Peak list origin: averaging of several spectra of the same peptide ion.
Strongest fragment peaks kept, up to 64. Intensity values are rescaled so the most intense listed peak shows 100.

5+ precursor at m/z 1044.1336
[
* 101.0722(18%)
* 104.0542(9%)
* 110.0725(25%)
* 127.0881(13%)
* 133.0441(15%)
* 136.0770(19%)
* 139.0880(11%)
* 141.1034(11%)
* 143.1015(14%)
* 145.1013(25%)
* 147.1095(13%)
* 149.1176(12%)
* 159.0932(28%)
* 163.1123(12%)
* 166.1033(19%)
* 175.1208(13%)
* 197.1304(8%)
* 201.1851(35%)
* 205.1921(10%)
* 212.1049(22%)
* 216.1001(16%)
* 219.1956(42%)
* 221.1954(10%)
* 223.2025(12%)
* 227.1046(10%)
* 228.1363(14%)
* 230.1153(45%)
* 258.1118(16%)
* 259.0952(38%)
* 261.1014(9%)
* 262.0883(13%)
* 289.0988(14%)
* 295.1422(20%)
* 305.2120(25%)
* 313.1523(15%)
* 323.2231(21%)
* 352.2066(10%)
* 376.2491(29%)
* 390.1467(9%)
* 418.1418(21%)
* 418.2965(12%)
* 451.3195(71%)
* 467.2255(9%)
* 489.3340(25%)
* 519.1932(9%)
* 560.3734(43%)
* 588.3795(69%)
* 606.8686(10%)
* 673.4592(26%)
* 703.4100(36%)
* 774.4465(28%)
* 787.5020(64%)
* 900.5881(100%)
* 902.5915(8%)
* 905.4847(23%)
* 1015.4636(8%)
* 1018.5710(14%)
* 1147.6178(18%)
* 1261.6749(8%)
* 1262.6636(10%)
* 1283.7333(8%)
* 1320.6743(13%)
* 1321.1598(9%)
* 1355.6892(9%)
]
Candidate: [iTRAQ8plex]-ALALNLPNTATC[Carbamidomethyl]QELFNTC[Carbamidomethyl]AANGGSQLDHSALVQALELMAN[Deamidated]HK[iTRAQ8plex] (very likely, 90%)
Theoretical neutral mass: 5215.6314 Da
Species: Escherichia coli
Fragment assignments:
* 900.5881 = b6+
* 451.3195 = y1+
* 588.3795 = y2+
* 787.5020 = b5+
* 230.1153 = int QE-CO
* 560.3734 = b3+
* 703.4100 = y3+
* 376.2491 = b1+
* 774.4465 = y4+
* 673.4592 = b4+
* 110.0725 = Imm-H
* 489.3340 = b2+
* 305.2120 = intact tag
* 905.4847 = y5+
* 212.1049 = int PN
* 418.1418 = int C[Carbamidomethyl]QE
* 295.1422 = int PNT-H2O
* 101.0722 = Imm-Q
* 1147.6178 = y7+
* 216.1001 = int NT
* 258.1118 = int QE
* 133.0441 = Imm-C(cam)
* 313.1523 = int PNT
* 228.1363 = int LN
* 289.0988 = int C[Carbamidomethyl]Q
* 1018.5710 = y6+
* 262.0883 = int TC[Carbamidomethyl]
* 352.2066 = y3++
* 1262.6636 = y21++
* 261.1014 = int C[Carbamidomethyl]Q-CO
* 519.1932 = int TC[Carbamidomethyl]QE
* 104.0542 = Imm-M
* 390.1467 = int TC[Carbamidomethyl]Q

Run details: The biological material was derived from Escherichia coli. Fragmentation: HCD.